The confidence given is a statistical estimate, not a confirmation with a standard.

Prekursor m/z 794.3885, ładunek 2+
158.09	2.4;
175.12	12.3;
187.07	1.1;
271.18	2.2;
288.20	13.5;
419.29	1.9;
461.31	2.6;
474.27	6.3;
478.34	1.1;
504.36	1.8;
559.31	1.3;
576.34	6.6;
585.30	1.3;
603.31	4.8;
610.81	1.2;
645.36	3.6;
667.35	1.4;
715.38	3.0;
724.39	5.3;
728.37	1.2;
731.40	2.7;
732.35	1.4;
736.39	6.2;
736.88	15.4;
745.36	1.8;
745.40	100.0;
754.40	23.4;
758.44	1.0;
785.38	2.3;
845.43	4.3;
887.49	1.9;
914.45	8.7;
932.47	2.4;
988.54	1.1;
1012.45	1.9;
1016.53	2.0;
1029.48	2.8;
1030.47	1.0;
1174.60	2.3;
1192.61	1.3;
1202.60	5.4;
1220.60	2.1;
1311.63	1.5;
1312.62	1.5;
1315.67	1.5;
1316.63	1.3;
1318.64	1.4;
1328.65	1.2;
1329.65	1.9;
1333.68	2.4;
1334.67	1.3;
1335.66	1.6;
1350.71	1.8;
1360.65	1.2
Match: [TMTpro]-RDS[Phospho]LEEGELR
Probability correct: 99%
Chemical formula: C56[13C]7H108N17[15N]2O26P; Theoretical neutral mass: 1586.7626 Da; Matched intensity: 66%; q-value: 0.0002; Neutral mass: 1586.762 Da; Order not shown by the fragments: G7-E8
Peak identities:
| m/z | ion |
|---|---|
| 158.09 | y1-NH3 |
| 175.12 | y1 |
| 187.07 | int EG |
| 271.18 | y2-NH3 |
| 288.20 | y2 |
| 461.31 | b1 |
| 474.27 | y4 |
| 559.31 | b2-NH3 |
| 576.34 | b2 |
| 585.30 | y5-H2O |
| 603.31 | y5 |
| 645.36 | b3-H3PO4 |
| 732.35 | y6 |
| 745.40 | p-H3PO4++ |
| 758.44 | b4-H3PO4 |
| 785.38 | p-H2O++ |
| 845.43 | y7 |
| 887.49 | b5-H3PO4 |
| 914.45 | y8-H3PO4 |
| 1016.53 | b6-H3PO4 |
| 1029.48 | y9-H3PO4 |
| 1202.60 | b8-H3PO4 |
| 1315.67 | b9-H3PO4 |

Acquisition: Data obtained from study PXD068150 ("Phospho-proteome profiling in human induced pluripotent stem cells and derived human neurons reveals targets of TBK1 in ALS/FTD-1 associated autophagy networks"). Organism of origin: Homo sapiens. Conditions of this sample: method: TMTpro 18-plex, Orbitrap HCD MS2. The proteins underwent trypsin digestion. The technique used to fragment the peptides was HCD.